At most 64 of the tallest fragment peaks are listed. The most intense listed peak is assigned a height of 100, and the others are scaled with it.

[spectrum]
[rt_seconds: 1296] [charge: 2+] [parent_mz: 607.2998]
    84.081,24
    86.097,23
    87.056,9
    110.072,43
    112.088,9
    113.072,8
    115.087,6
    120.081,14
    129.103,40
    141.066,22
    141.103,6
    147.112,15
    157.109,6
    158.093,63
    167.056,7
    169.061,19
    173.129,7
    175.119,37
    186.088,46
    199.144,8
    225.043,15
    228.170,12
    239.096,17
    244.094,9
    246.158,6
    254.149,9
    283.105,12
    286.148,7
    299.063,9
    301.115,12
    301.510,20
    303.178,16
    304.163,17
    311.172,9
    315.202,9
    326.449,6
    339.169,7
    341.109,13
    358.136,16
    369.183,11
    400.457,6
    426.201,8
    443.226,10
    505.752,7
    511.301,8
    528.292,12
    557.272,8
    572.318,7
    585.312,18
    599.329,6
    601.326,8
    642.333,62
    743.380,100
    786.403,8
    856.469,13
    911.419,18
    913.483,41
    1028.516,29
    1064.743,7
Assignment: NADGLTGGPQGAR (99%)
Chemical formula: C48H80N18O19
Theoretical neutral mass: 1212.5847 Da
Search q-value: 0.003
Residues the ladder does not order: N1-A2, P9-Q10
Matched peaks: 86.097 (imm. L/I); 87.056 (a1); 112.088 (imm. R-NH3); 157.109 (y1-H2O); 158.093 (a2); 169.061 (b2-NH3); 175.119 (y1); 186.088 (b2); 244.094 (ADG internal); 246.158 (y2); 283.105 (b3-H2O); 286.148 (y3-NH3); 301.115 (b3); 303.178 (y3); 341.109 (b4-NH3); 358.136 (b4); 505.752 (y11-H2O^2); 528.292 (y5); 585.312 (y6); 642.333 (y7); 743.380 (y8); 856.469 (y9); 911.419 (b10); 913.483 (y10); 1028.516 (y11)

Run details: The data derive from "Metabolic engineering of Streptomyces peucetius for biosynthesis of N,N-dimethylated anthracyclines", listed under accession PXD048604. Organism of origin: Streptomyces peucetius subsp. caesius. Protease for the digest: trypsin. How were the spectra acquired? On Q Exactive HF, using HCD.